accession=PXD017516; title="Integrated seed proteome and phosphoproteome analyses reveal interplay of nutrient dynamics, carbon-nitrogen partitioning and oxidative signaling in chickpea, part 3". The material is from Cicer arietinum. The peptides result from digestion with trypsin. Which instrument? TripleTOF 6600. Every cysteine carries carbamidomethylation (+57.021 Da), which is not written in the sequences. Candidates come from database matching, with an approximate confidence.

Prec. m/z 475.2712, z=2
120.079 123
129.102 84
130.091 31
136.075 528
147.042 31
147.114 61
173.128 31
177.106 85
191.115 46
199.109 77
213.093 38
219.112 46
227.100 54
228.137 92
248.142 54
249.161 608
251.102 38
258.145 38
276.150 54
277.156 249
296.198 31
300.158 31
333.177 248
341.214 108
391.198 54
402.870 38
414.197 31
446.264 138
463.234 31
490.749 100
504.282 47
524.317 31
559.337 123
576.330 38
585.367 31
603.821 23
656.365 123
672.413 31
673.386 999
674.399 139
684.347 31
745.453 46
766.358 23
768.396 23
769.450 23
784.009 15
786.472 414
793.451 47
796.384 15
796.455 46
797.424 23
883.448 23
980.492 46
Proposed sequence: YLNLIGEK
Probability correct: 99%
Modifications: none | Monoisotopic mass: 948.5280 Da | Intensity explained: 72% | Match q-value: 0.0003 | Observed mass: 948.528 Da | Stretches of unproven order: none
Marked peaks: 147.114 y1, 333.177 y3, 446.264 y4, 559.337 y5, 673.386 y6, 786.472 y7, 277.156 b2, 391.198 b3, 504.282 b4, 674.399 b6, 129.102 y1-18, 258.145 y2-18, 769.450 y7-17, 656.365 b6-18, 249.161 a2, 228.137 int(LN), 300.158 int(IGE), 136.075 imm(Y)